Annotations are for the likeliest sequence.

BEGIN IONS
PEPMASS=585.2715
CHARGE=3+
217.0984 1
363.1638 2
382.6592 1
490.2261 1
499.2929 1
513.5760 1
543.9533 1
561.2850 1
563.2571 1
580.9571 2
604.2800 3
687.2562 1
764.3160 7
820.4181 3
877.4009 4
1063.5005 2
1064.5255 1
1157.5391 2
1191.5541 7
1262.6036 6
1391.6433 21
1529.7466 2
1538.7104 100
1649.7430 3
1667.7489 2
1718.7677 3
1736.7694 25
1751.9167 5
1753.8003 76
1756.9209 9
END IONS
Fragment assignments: b3 363.1638, y5++ 382.6592, y11+++ 513.5760, b5 563.2571, y4 604.2800, y5 764.3160, b7 877.4009, y7 1063.5005, y8 1191.5541, y9 1262.6036, y10 1391.6433, y11 1538.7104, y12-NH3 1649.7430, prec 1753.8003
Match: SQFEAQK(cm)IC(cam)YEHR, 0.75
Measured neutral mass: 1752.793 Da

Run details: Origin (species): Mus musculus. The sample: material: kidney. Cleaved with trypsin. Data were collected on timsTOF Pro. The peak lists were processed by MaxQuant, which moves fragments of known charge to their 1+ m/z.